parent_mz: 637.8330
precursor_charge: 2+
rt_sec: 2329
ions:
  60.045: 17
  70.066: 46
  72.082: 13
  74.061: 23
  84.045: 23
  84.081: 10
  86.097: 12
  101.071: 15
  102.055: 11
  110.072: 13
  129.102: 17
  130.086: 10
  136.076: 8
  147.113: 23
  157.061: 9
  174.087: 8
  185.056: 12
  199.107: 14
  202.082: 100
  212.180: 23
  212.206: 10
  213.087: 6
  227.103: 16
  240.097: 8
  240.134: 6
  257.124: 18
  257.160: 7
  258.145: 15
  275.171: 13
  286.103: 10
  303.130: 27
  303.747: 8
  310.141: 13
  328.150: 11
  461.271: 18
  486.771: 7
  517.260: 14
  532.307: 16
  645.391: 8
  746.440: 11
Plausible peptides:
1. SNTPETLASVQK [very strong]
Chemical formula: C53H91N15O21
Source protein: Arabinogalactan endo-beta-1,4-galactanase (R53137_KAKDMLNK_00482, A0ABN9YN89)
Precursor neutral mass: 1273.651 Da
Order not shown by the fragments: S1-N2, P4-E5, S9-V10
Identified fragments:
202.082  b2+
70.066  immonium P
303.130  b3+
84.045  immonium E-H2O
147.113  y1+
74.061  immonium T
461.271  y4+
129.102  y1-H2O+
60.045  a1+
227.103  internal PE
532.307  y5+
258.145  y2-NH3+
101.071  immonium Q
199.107  internal TP
310.141  internal TPE-H2O
275.171  y2+
72.082  immonium V
86.097  immonium L/I
185.056  b2-NH3+
328.150  internal TPE
102.055  immonium E
746.440  y7+
84.081  immonium K-NH3
130.086  y1-NH3+
286.103  b3-NH3+
174.087  a2+
645.391  y6+
486.771  y9++
257.160  y2-H2O+

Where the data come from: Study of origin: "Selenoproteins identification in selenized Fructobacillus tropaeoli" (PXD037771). Organism(s): Fructobacillus tropaeoli. The study examines how the lactic acid bacterium Fructobacillus tropaeoli CRL 2034 makes selenoproteins. Cells were grown with 0 or 5 ppm selenium, and their cell-free extracts were separated by size-exclusion chromatography with selenium detection by ICP-MS. The main selenium peak was then digested and analysed by shotgun proteomics. Conditions of this sample: strain: CRL 2034; material: cell-free extract; medium: MRSf; time: 24 h growth; extract: size-exclusion chromatography selenium peak fraction, trypsin digest. The protease here was trypsin. Spectra from Q Exactive HF, fragmentation method HCD.